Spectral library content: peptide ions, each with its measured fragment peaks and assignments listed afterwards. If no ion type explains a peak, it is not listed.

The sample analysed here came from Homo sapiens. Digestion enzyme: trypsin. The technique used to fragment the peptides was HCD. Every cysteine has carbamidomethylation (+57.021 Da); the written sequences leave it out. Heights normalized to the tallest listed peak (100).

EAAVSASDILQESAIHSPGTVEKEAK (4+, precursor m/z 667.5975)
131.0824: 38 "SA-CO internal"
155.0824: 19 "PG internal"
159.0775: 41 "SA internal"
173.0932: 36 "a2"
183.0773: 17 "b2-H2O"
201.0882: 44 "b2"
218.1512: 15 "y2"
254.1145: 21 "b3-H2O"
272.1257: 52 "b3"
316.1525: 16 "SDI internal"
353.1835: 25 "b4-H2O"
361.1370: 30 "SASD internal"
371.1957: 15 "b4"
440.2152: 19 "b5-H2O"
591.8129: 16 "y11++"
727.3909: 34 "y14++"
731.3198: 21 "b8"
782.9033: 14 "y15-H2O++"
783.4049: 15 "y15-NH3++"
791.9123: 45 "y15++"
792.4128: 54 "y15++ isotope"
844.4055: 14 "b9"
846.9346: 20 "y16-H2O++"
847.4306: 52 "y16-NH3++"
855.9410: 67 "y16++"
912.4838: 100 "y17++"
958.5247: 45 "y9"
969.0282: 20 "y18++"
1026.5464: 19 "y19++"
1045.5610: 28 "y10"
1070.0565: 37 "y20++"
1149.0895: 18 "y22++"
1182.6151: 22 "y11"
Probability: 99%

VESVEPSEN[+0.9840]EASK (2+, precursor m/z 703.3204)
102.0555: 7 "imm E"
129.1024: 9 "y1-H2O"
147.1131: 7 "y1"
159.1127: 10 "SV-CO internal"
187.1078: 11 "SV internal"
201.1235: 27 "a2"
217.0823: 5 "ES internal"
229.1182: 38 "b2"
298.1402: 22 "b3-H2O"
305.1828: 4 "y3"
316.1505: 26 "b3"
387.2251: 4 "a4"
397.2092: 11 "b4-H2O"
415.2177: 5 "b4"
431.6942: 6 "y8++"
434.2246: 14 "y4"
445.1935: 10 "ESVE internal"
516.2703: 4 "a5"
526.2499: 6 "b5-H2O"
544.2650: 4 "b5"
549.2534: 11 "y5"
694.3121: 4 "parent-H2O++"
765.3294: 6 "y7"
844.3723: 7 "y8-H2O"
862.3787: 100 "y8"
973.4110: 11 "y9-H2O"
991.4221: 28 "y9"
1090.4856: 8 "y10"
1177.5210: 30 "y11"
Probability: 99%

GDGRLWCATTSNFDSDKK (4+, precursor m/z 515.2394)
145.0600: 15 "a2"
147.1119: 33 "y1"
159.0906: 78 "imm W"
173.0546: 15 "b2"
189.0860: 13 "TS internal"
202.0811: 14 "a3"
204.0791: 43 "CA-CO internal"
232.0743: 14 "CA internal"
244.1273: 16 "DK internal"
275.2060: 100 "y2"
343.1732: 15 "b6++"
386.1754: 53 "b4"
477.2647: 62 "y4"
499.2616: 46 "b5"
513.2914: 61 "GRLW internal"
521.2464: 37 "y9++"
571.7661: 29 "y10++"
574.2810: 14 "y5-H2O"
592.2909: 78 "y5"
657.3428: 32 "a6"
685.3386: 45 "b6"
739.3585: 65 "y6"
853.3999: 46 "y7"
923.4110: 33 "y8-NH3"
940.4285: 95 "y8"
1041.4796: 64 "y9"
Probability: 99%